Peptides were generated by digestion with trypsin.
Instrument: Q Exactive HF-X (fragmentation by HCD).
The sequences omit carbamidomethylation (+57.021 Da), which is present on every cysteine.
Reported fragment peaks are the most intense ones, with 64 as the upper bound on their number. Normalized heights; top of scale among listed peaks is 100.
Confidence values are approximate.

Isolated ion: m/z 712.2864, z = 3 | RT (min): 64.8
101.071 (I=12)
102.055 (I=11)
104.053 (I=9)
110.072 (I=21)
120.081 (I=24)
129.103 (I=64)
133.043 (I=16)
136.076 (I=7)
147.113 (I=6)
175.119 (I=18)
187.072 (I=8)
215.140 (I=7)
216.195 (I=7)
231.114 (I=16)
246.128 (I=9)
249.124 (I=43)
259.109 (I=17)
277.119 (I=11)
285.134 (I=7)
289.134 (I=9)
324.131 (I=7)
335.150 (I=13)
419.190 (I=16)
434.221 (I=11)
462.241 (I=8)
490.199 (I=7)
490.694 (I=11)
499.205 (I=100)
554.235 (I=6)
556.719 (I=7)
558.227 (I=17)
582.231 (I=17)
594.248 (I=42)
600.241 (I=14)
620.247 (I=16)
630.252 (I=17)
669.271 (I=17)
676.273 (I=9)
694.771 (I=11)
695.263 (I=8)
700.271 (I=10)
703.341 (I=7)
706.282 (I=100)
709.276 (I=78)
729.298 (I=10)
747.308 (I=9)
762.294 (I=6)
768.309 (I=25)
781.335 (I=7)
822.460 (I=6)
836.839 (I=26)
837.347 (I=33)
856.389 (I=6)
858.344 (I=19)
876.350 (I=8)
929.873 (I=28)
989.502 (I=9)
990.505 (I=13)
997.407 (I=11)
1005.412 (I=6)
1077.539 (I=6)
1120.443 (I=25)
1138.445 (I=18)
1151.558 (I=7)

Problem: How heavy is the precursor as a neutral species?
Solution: (m/z − 1.00728) × 3 = 2133.837 Da.

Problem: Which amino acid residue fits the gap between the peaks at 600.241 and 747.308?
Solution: Observed difference: 147.067. Matching residue: phenylalanine (F). Residue mass: 147.068.

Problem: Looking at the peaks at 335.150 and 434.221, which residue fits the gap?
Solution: Measured gap 99.071 versus residue mass 99.068: a match to valine (V).

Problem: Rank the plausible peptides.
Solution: EFGEHFEFDCKDCVCR
Reliability: 99%
Other possibilities: -

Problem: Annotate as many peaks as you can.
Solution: a1 = 102.055, Imm-H = 110.072, Imm-F = 120.081, Imm-C(cam) = 133.043, y1 = 175.119, internal GE = 187.072, a2 = 249.124, b2-H2O = 259.109, b2 = 277.119, internal HF = 285.134, internal CK = 289.134, internal GEH = 324.131, y2 = 335.150, y6(2+) = 419.190, y3 = 434.221, y7-H2O(2+) = 490.199, y7-NH3(2+) = 490.694, y7(2+) = 499.205, y8(2+) = 556.719, b5-H2O = 582.231, y4 = 594.248, b5 = 600.241, y14(3+) = 620.247, y9(2+) = 630.252, y15(3+) = 669.271, y10(2+) = 694.771, prec-H2O(3+) = 706.282, y5 = 709.276, b6-H2O = 729.298, b6 = 747.308, b12-H2O(2+) = 762.294, y11(2+) = 768.309, y12(2+) = 836.839, y12(2+)+i = 837.347, b7-H2O = 858.344, b7 = 876.350, y14(2+) = 929.873, y7 = 997.407, b8-H2O = 1005.412, b9-H2O = 1120.443, b9 = 1138.445